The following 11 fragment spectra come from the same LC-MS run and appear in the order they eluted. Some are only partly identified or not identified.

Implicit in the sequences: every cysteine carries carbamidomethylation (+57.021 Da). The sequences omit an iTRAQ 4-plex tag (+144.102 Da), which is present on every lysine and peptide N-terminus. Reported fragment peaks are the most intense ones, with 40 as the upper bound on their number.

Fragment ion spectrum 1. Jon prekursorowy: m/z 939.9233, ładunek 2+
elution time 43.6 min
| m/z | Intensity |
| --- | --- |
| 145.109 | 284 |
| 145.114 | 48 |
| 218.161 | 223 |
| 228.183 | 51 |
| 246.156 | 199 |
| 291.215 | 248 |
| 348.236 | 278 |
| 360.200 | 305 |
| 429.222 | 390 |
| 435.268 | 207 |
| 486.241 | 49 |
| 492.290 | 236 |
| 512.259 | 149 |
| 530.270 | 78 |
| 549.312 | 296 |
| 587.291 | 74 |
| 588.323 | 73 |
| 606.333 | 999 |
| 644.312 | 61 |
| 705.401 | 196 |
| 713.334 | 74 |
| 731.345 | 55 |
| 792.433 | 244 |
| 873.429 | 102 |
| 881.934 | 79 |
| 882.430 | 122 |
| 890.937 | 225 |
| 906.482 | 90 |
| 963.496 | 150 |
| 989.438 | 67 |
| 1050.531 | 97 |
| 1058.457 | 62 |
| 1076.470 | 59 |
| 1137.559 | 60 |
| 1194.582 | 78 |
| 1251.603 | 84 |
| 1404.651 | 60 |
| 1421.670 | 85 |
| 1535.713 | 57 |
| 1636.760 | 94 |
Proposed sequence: TNS(ph)TGGSSGNSVGGGSGK (95%)
Matched intensity: 86%
Bonds covered: 16 of 17
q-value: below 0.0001
Neutral mass: 1877.832 Da
Residues the ladder does not order: S3-T4
Matched peaks: y6 (606.33); b3-H3PO4 (429.22); b2 (360.20); y5 (549.31); intact tag (145.11); y2 (348.24); y1 (291.22); y8 (792.43); y4 (492.29); precursor-H3PO4++ (890.94); a1 (218.16); y3 (435.27); b1 (246.16); y7 (705.40); y10 (963.50); y11 (1050.53); y9 (906.48); y16-H3PO4 (1421.67); y14 (1251.60); y13 (1194.58); b4-H3PO4 (530.27); b5-H3PO4 (587.29); y6-H2O (588.32); b10-H3PO4 (989.44); b6-H3PO4 (644.31); y12 (1137.56); b11-H3PO4 (1076.47); y17-H3PO4 (1535.71); b7-H3PO4 (731.35)

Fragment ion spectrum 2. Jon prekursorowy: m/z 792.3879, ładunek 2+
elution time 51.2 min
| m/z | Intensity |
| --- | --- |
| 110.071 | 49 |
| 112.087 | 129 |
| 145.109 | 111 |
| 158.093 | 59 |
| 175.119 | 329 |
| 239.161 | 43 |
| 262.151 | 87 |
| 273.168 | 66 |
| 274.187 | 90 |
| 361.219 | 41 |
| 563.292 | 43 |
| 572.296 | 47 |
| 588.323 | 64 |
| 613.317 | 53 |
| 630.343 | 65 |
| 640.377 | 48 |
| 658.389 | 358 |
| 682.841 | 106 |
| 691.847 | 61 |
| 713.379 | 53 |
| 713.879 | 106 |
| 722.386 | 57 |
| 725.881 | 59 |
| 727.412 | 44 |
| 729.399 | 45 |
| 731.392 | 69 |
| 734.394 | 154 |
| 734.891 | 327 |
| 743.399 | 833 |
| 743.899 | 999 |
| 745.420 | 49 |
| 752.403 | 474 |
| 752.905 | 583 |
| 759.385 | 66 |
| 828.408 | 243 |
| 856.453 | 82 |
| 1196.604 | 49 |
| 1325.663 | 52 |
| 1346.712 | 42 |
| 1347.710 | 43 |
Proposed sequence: QGSGRES(ph)PSLVSR (99%)
Matched intensity: 59%
Bonds covered: 7 of 12
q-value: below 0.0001
Neutral mass: 1582.761 Da
Residues the ladder does not order: G2-R5, P8-L10
Matched peaks: precursor-H3PO4++ isotope (743.90); precursor-H3PO4++ (743.40); y6 (658.39); y1 (175.12); b7-H3PO4 (828.41); R-NH3 immonium (112.09); intact tag (145.11); y2 (262.15); y8-H3PO4 (856.45); a6 (731.39); b6 (759.39); b1 (273.17); b5 (630.34); y1-NH3 (158.09); b5-NH3 (613.32); y6-H2O (640.38); y7-H3PO4 (727.41); b10-H3PO4++ (563.29); y3 (361.22)

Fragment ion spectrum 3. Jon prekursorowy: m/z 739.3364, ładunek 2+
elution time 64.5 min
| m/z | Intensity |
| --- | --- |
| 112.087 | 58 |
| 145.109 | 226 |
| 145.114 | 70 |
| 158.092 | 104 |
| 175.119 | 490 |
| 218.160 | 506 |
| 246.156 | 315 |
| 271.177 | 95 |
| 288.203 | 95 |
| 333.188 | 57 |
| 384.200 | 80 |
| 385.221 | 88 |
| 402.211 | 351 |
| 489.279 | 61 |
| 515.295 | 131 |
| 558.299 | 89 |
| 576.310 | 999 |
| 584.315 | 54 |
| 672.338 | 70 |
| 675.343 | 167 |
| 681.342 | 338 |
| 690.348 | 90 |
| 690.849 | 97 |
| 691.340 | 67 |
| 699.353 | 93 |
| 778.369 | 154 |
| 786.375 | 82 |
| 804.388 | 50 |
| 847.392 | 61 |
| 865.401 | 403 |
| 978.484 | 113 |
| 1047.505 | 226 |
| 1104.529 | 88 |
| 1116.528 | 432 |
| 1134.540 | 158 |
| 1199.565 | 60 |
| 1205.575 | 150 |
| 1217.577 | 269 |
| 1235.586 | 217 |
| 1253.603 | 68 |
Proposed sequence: TSS(ph)LSSDSSNLR (99%)
Matched intensity: 71%
Bonds covered: 10 of 11
Neutral mass: 1476.658 Da
Residues the ladder does not order: S9-N10
Matched peaks: y5 (576.31); a1 (218.16); y1 (175.12); y8 (865.40); b3-H3PO4 (402.21); b1 (246.16); intact tag (145.11); y10-H3PO4 (1047.51); y11-H3PO4 (1134.54); y7 (778.37); b11-H3PO4 (1205.58); b4-H3PO4 (515.30); y9 (978.48); y1-NH3 (158.09); precursor-H3PO4++ isotope (690.85); y2-NH3 (271.18); y2 (288.20); precursor-H3PO4++ (690.35); y5-H2O (558.30); y3-NH3 (385.22); y6 (691.34); y8-H2O (847.39); y4 (489.28); R-NH3 immonium (112.09); b2 (333.19); b7-H3PO4 (804.39)

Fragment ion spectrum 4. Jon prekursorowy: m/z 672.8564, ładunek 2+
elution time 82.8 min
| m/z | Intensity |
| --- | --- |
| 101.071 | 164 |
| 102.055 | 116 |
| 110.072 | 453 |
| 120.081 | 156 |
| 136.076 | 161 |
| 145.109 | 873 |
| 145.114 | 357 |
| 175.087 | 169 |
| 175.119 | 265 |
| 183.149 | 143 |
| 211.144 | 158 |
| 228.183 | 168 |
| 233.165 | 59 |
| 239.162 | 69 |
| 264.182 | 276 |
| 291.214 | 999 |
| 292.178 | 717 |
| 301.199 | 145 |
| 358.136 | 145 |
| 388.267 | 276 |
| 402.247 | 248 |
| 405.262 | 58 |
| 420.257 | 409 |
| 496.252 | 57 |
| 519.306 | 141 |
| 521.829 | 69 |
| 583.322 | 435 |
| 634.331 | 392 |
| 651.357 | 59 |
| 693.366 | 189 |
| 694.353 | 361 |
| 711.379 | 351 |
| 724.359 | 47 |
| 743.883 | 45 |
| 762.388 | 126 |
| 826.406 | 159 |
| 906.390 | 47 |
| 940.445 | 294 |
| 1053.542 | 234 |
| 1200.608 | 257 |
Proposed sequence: FINDQYEK (99%)
Matched intensity: 71%
Bonds covered: 7 of 7
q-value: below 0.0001
Neutral mass: 1343.698 Da
Residues the ladder does not order: none
Matched peaks: y1 (291.21); intact tag (145.11); b1 (292.18); y3 (583.32); y2 (420.26); b4 (634.33); y4-NH3 (694.35); y4 (711.38); y6 (940.45); a1 (264.18); y2-H2O (402.25); y7 (1053.54); y4-H2O (693.37); Q immonium (101.07); Y immonium (136.08); y5 (826.41); F immonium (120.08); NDQ internal (358.14); b3 (519.31); b5 (762.39); E immonium (102.06); b2 (405.26)

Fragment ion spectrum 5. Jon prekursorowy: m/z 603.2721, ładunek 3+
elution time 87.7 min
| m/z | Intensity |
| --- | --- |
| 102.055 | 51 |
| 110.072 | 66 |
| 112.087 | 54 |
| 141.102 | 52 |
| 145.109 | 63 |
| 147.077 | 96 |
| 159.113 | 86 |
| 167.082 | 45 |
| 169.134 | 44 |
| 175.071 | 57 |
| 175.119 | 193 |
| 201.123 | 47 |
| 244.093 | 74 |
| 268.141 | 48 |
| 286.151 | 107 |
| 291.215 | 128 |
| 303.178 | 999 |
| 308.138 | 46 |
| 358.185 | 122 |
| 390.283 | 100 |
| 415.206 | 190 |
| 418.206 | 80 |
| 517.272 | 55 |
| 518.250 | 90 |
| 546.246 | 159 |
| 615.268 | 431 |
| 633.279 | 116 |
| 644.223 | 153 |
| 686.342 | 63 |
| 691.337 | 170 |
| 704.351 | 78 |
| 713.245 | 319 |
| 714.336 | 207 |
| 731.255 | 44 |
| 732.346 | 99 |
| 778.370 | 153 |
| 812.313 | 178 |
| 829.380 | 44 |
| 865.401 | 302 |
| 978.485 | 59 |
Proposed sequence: SGS(ph)GMSVISSSSVDQR (80%); else S(ph)GSGMSVISSSSVDQR (20%)
The peaks do not settle the modification site.
Neutral mass: 1806.794 Da
Matched peaks, taking the likeliest candidate: y2 (303.18); b6-H2O (713.25); y8 (865.40); y1 (175.12); b4-H3PO4 (415.21); b7-H2O (812.31); y6 (691.34); b5-H3PO4 (546.25); y7 (778.37); b5 (644.22); b3-H3PO4 (358.19); b6-H3PO4 (633.28); y2-NH3 (286.15); b7-H3PO4 (732.35); SS-CO internal (147.08); y3 (418.21); DQ internal (244.09); intact tag (145.11); y9 (978.49); SS internal (175.07); y4 (517.27); R-NH3 immonium (112.09); IS internal (201.12); b6 (731.26)

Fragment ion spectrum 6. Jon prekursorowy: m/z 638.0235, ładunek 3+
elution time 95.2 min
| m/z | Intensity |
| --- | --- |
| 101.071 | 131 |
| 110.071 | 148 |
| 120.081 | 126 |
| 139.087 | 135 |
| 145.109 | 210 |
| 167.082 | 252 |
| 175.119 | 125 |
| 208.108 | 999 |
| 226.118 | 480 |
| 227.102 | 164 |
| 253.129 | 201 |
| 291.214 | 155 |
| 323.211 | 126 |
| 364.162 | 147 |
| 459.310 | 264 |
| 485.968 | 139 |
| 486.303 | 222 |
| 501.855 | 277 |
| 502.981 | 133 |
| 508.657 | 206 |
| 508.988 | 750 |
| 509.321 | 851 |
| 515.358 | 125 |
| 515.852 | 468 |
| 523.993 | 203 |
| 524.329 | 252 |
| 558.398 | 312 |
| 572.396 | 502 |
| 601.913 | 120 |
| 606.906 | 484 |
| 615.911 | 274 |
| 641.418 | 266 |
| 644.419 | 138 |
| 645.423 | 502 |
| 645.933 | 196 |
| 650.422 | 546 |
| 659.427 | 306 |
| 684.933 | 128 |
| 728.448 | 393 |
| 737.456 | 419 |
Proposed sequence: LKDKLLSSSS(ph)PQP (65%); else LKDKLLS(ph)SSSPQP (15%); else LKDKLLSSS(ph)SPQP (10%); else LKDKLLSS(ph)SSPQP (10%)
The peaks do not settle the modification site.
Neutral mass: 1911.049 Da
Matched peaks, taking the likeliest candidate: b8-H2O++ (650.42); b6++ (572.40); b3 (645.42); b7-H2O++ (606.91); y2-H2O (226.12); b5++ (515.85); b10-H3PO4++ (737.46); b8++ (659.43); b7++ (615.91); b4++ (459.31); intact tag (145.11); y2-NH3 (227.10); Q immonium (101.07); b3++ (323.21)

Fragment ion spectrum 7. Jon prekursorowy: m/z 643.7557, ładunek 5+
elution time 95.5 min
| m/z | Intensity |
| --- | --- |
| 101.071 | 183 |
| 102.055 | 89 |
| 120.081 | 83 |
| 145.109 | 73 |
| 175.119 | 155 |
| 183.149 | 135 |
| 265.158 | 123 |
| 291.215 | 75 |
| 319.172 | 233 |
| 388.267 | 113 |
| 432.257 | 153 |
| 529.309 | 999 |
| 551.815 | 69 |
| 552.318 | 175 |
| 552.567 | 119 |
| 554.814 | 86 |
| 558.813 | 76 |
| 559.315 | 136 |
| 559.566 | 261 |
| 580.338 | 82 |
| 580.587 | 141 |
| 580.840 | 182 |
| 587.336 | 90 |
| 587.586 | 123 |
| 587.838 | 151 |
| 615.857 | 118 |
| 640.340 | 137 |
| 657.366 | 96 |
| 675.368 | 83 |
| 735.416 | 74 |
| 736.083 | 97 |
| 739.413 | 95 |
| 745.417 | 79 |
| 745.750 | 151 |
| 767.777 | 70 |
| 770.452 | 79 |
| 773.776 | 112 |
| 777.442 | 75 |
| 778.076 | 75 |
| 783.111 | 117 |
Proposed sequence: TS(ph)SSETEEKKTEKPLILQPLGSR (20%); else TSSS(ph)ETEEKKTEKPLILQPLGSR (15%); else TSS(ph)SETEEKKTEKPLILQPLGSR (15%); else TSSSET(ph)EEKKTEKPLILQPLGSR (15%)
The peaks do not settle the modification site.
Neutral mass: 3213.742 Da
Matched peaks, taking the likeliest candidate: y5 (529.31); y3 (319.17); Q immonium (101.07); y1 (175.12); y4 (432.26); y5++ (265.16); y6 (657.37); E immonium (102.06); y7 (770.45); b15+++ (778.08); intact tag (145.11)

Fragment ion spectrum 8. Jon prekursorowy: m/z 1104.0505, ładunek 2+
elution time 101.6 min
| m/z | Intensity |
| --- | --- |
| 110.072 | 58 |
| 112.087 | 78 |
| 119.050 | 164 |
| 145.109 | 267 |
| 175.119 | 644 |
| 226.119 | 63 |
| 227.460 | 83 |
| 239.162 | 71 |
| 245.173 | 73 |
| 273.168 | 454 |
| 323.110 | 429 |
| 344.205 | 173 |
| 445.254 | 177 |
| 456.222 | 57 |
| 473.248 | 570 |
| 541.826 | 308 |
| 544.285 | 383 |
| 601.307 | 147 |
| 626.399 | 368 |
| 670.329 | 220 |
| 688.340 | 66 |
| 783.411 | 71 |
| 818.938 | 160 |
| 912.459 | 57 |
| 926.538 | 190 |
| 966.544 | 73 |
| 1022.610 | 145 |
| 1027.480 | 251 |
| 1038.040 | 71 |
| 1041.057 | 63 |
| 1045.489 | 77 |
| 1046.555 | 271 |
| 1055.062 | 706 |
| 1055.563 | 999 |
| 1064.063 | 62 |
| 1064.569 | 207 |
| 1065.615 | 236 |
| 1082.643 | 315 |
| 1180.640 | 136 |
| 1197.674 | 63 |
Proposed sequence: QAEAGS(ph)LEDVGSGRPQLLR (99%)
Matched intensity: 78%
Bonds covered: 9 of 18
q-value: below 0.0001
Neutral mass: 2206.086 Da
Residues the ladder does not order: S6-E8, V10-R14, P15-L18
Matched peaks: precursor-H3PO4++ isotope (1055.56); precursor-H3PO4++ (1055.06); y1 (175.12); b3 (473.25); b1 (273.17); b4 (544.29); y5 (626.40); y10 (1082.64); y10++ (541.83); intact tag (145.11); b9-H3PO4 (1027.48); y10-NH3 (1065.62); b6-H3PO4 (670.33); a3 (445.25); b2 (344.21); y16-H3PO4++ (818.94); b5 (601.31); y11-NH3 (1180.64); R-NH3 immonium (112.09); y9-NH3 (966.54); a1 (245.17); b7-H3PO4 (783.41); y11 (1197.67); PQ internal (226.12); b3-NH3 (456.22); b8-H3PO4 (912.46)

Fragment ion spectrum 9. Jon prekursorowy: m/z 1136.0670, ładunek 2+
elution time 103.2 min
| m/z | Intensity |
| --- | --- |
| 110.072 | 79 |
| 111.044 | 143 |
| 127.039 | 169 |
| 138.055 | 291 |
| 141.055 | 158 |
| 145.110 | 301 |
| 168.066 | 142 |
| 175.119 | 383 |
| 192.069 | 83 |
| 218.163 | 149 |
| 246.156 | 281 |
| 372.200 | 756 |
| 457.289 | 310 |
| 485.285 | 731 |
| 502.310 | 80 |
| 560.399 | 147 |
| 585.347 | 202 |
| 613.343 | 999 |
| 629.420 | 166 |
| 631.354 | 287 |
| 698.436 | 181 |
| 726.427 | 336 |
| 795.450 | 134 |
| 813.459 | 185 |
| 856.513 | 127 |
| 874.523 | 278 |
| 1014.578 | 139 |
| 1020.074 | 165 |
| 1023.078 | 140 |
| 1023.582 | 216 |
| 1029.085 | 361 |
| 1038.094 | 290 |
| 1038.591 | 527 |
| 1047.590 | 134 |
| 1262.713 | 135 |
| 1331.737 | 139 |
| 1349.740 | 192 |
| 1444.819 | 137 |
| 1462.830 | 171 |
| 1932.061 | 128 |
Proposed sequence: TGS(ph)LQLSSTSIGTSS(ph)LKR (70%); else TGS(ph)LQLSSTSIGTS(ph)SLKR (10%); else TGS(ph)LQLSSTSIGT(ph)SSLKR (10%)
The peaks do not settle the modification site.
Neutral mass: 2270.119 Da
Matched peaks, taking the likeliest candidate: b5-H3PO4 (613.34); b3-H3PO4 (372.20); b4-H3PO4 (485.29); y1 (175.12); b6-H3PO4 (726.43); intact tag (145.11); b1 (246.16); y7-H3PO4 (874.52); y12-H3PO4 (1349.74); b7-H3PO4 (813.46); y13-H3PO4 (1462.83); y4-H3PO4 (629.42); a1 (218.16); y3 (560.40); y11-H3PO4 (1262.71)

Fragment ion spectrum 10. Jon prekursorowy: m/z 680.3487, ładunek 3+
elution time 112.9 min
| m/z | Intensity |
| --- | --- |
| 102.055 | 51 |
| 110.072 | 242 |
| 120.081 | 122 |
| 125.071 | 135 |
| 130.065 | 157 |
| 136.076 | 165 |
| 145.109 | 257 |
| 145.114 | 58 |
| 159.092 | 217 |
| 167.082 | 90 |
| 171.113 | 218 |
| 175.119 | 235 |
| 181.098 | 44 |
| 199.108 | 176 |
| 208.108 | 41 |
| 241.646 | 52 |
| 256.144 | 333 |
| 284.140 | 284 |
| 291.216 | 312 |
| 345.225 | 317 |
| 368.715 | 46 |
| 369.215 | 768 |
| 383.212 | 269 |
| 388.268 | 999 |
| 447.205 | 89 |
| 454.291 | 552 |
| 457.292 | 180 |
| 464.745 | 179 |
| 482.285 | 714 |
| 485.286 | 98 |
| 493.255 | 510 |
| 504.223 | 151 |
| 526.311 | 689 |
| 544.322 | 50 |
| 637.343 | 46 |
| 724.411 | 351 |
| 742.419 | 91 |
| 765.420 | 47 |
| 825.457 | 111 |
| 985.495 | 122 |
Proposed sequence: SLHPWYGITPTSS(ph)PK (95%)
Matched intensity: 77%
Bonds covered: 7 of 14
Neutral mass: 2038.024 Da
Residues the ladder does not order: S1-L2, P4-W5, I8-S13
Matched peaks: y2 (388.27); GITP internal (369.22); b3 (482.29); a3 (454.29); b7++ (493.26); PW-CO internal (256.14); b2 (345.23); y1 (291.22); PW internal (284.14); b5++ (383.21); intact tag (145.11); H immonium (110.07); GI internal (171.11); W immonium (159.09); y3-H3PO4 (457.29); b6++ (464.75); TP internal (199.11); Y immonium (136.08); PWYG internal (504.22); b7 (985.50); y6-H3PO4 (742.42); PWY internal (447.21); b3++ (241.65); y4-H3PO4 (544.32); b5 (765.42); TP-H2O internal (181.10)

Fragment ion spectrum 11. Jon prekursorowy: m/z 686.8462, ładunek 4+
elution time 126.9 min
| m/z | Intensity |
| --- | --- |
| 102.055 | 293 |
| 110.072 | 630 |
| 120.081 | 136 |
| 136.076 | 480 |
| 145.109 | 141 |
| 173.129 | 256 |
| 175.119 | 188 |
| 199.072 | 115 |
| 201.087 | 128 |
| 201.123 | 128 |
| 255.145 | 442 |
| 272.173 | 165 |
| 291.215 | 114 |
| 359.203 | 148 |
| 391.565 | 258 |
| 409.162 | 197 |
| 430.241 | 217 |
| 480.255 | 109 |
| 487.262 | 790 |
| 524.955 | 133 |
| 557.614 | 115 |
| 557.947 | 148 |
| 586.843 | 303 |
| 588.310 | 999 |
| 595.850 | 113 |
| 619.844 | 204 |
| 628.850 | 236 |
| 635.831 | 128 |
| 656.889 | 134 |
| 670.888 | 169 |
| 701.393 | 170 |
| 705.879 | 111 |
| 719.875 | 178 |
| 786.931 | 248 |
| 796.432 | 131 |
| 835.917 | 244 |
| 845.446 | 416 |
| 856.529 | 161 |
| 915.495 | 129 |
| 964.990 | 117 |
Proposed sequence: KGS(ph)FSGRLS(ph)PAYSLGSLTGASPR (50%); else KGSFS(ph)GRLS(ph)PAYSLGSLTGASPR (20%); else KGS(ph)FS(ph)GRLSPAYSLGSLTGASPR (5%)
The peaks do not settle the modification site.
Neutral mass: 2743.356 Da
Matched peaks, taking the likeliest candidate: y6 (588.31); y5 (487.26); Y immonium (136.08); y2-NH3 (255.15); y9 (845.45); SL-CO internal (173.13); y4 (430.24); y1 (175.12); b11-H3PO4++ (719.88); y7 (701.39); y2 (272.17); y3 (359.20); intact tag (145.11); F immonium (120.08); SL internal (201.12); b9-H3PO4++ (635.83)

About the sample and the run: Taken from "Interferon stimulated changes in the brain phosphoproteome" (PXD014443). The sample was obtained from Mus musculus. Urea/thiourea lysis, reduction/alkylation, trypsin digestion, 4-plex iTRAQ labelling, phosphopeptide enrichment into single, multi and non-phosphorylated pools, offline HILIC fractionation (10 fractions), DDA on Q Exactive Plus. Sample conditions: material: primary astrocytes; extract: singly phosphorylated peptides; fraction: 2. Proteolytic enzyme: trypsin.